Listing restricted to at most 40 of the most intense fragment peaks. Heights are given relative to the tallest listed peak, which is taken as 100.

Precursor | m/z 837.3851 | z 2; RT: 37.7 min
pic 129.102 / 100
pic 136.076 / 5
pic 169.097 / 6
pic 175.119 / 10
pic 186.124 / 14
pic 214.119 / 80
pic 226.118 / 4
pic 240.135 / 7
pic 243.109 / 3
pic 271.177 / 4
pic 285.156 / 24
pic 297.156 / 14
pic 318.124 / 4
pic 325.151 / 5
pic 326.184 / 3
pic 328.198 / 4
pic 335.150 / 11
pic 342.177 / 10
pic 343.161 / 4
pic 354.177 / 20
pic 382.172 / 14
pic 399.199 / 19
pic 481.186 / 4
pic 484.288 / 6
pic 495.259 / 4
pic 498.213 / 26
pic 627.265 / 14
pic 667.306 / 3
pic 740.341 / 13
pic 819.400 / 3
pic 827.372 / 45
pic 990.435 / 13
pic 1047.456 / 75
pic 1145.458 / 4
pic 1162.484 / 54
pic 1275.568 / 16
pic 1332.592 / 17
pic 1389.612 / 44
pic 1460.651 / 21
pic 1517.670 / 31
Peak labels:
- a1, 129.102
- immonium Y, 136.076
- y1, 175.119
- a2, 186.124
- b2, 214.119
- internal GAGG, 243.109
- b3, 285.156
- y2-NH3, 318.124
- y2, 335.150
- b4, 342.177
- internal GGLD, 343.161
- b5, 399.199
- y3-NH3, 481.186
- y3, 498.213
- y5, 740.341
- y6, 827.372
- y7, 990.435
- y8, 1047.456
- y9-NH3, 1145.458
- y9, 1162.484
- y10, 1275.568
- y11, 1332.592
- y12, 1389.612
- y13, 1460.651
- y14, 1517.670
Top hit: [+57.0215]-VGAGGLDGYSLEYC[+57.0215]R
Reliability: 70%
Other possibilities: something else (confidence 30%)
Neutral mass: 1672.756 Da

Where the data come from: Sample origin: Sus scrofa domesticus. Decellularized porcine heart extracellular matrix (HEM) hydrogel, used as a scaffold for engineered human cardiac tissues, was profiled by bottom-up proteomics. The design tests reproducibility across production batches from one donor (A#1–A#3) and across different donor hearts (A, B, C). Conditions of this sample: material: decellularized heart extracellular matrix hydrogel. Protease: trypsin. MS/MS on Q Exactive HF, fragmentation by HCD.